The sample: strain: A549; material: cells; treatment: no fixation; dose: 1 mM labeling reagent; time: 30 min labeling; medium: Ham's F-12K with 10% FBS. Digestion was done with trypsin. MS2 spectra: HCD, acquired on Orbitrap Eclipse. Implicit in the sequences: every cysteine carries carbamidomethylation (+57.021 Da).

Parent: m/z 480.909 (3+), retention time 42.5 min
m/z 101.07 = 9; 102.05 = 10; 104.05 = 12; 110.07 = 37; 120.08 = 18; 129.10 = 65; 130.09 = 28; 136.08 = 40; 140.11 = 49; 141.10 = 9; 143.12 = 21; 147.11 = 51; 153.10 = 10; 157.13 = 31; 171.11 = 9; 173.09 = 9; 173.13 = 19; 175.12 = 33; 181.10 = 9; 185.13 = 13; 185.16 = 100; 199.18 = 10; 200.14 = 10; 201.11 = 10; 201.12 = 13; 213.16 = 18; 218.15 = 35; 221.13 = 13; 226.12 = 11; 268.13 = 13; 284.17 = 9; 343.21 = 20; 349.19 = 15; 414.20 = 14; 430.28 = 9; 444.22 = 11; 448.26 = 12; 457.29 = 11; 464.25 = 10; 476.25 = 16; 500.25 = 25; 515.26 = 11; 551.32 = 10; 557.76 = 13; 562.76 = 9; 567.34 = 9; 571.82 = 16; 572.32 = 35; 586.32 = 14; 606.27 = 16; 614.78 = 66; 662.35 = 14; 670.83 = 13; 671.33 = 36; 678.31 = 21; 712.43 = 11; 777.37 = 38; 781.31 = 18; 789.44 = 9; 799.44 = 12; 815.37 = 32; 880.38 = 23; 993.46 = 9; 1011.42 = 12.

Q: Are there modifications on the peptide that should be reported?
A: Yes, this peptide has propionylation on K5.

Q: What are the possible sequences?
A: VINDK(prop)HDDVMAK
Match confidence: very likely

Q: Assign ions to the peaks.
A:
- immonium M, 104.05
- immonium H, 110.07
- y1-H2O, 129.10
- y1-NH3, 130.09
- y1, 147.11
- a2, 185.16
- y2-H2O, 200.14
- y2-NH3, 201.12
- b2, 213.16
- y2, 218.15
- y3, 349.19
- internal NDK(prop), 414.20
- y4, 448.26
- y8^2, 500.25
- y9^2, 557.76
- y10-NH3^2, 606.27
- y10^2, 614.78
- y11^2, 671.33
- y6, 678.31
- y7, 815.37
- b8, 993.46

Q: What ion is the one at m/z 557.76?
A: The identity of the m/z 557.76 peak is y9^2: the last 9 residues (DKHDDVMAK), charge 2+.